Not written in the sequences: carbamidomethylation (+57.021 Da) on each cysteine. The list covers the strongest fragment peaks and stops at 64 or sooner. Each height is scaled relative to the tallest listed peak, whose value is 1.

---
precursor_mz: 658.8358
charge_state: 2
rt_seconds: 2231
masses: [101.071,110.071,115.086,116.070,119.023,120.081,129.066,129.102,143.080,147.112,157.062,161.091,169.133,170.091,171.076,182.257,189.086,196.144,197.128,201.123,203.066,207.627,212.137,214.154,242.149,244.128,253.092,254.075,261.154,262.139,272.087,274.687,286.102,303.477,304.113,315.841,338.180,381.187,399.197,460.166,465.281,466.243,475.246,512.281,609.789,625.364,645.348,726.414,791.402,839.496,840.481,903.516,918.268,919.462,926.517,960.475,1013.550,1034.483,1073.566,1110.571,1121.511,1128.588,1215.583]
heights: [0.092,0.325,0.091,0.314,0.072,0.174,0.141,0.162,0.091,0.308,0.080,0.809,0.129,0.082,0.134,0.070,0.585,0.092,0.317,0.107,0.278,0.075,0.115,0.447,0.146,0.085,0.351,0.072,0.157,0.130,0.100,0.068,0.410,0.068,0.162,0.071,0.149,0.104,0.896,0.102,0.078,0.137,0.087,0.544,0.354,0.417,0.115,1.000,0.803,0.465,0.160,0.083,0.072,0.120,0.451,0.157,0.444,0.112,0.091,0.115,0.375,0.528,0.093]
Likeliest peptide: TSDSSLTILHDK, probability 99%
Elemental formula: C55H93N15O22
Cleavages seen: 9 of 11
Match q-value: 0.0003
Organism: Bacillus amyloliquefaciens
Measured neutral mass: 1315.657 Da
Order not fixed by the main ion series: T1-S2
Marked peaks: 110.071: H immonium | 129.102: y_1-H2O | 147.112: y_1 | 161.091: a_2 | 171.076: b_2-H2O | 189.086: b_2 | 201.123: int(SL) | 203.066: int(SD) | 244.128: y_2-H2O | 253.092: int(HD) | 262.139: y_2 | 286.102: b_3-H2O | 304.113: b_3 | 381.187: y_3-H2O | 399.197: y_3 | 460.166: b_5-H2O | 465.281: int(TILH) | 512.281: y_4 | 625.364: y_5 | 726.414: y_6 | 839.496: y_7 | 1013.550: y_9 | 1110.571: y_10-H2O | 1128.588: y_10

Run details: Source species: Bacillus amyloliquefaciens. Shotgun proteomic profiling of the secreted proteins of the biocontrol strain Bacillus amyloliquefaciens Ba168 to identify antimicrobial proteins active against apple blue mold (Penicillium expansum). A single culture supernatant protein sample was analysed; no comparative groups. Cleavage enzyme: trypsin. These spectra were measured on Q Exactive.